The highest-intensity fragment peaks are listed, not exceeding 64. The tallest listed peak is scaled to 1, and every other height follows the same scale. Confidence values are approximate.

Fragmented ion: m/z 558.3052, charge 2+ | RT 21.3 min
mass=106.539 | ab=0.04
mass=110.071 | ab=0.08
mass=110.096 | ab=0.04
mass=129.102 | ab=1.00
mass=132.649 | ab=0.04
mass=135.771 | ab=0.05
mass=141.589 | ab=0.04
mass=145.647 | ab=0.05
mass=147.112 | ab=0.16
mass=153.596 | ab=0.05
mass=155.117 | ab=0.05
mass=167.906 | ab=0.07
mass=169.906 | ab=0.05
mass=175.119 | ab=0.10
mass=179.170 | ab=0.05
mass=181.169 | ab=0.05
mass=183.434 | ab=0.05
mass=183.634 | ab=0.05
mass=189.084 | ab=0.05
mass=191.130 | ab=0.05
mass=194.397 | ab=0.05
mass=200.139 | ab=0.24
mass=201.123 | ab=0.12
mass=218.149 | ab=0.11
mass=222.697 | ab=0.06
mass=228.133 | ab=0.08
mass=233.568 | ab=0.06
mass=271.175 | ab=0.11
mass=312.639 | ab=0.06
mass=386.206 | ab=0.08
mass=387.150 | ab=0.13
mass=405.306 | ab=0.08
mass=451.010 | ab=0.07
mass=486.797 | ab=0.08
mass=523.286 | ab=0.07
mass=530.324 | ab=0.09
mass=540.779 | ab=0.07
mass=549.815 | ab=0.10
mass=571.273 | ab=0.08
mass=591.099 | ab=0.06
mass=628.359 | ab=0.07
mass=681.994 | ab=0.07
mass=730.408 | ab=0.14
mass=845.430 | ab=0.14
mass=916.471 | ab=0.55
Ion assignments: 147.112: y1 +K; 218.149: y2 +A; 530.324: y5 +ALQ; 730.408: y7 +AE; 845.430: y8 +D; 916.471: y9 +A; 200.139: b2 +AK; 271.175: b3 +A; 386.206: b4 +D; 129.102: y1-H2O; 201.123: y2-NH3; 387.150: internal ADAE
Putative peptide: AKADAEALQAK
Match probability: 0.99
Alternatives: -
Formula: C47H82N14O17
Species: Flavobacterium johnsoniae

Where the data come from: The sample was obtained from Flavobacterium johnsoniae UW101. Conditions of this sample: strain: UW101; extract: SDS-PAGE gel bands, trypsin digest. Proteolysis: trypsin. Instrument = Orbitrap Fusion Lumos.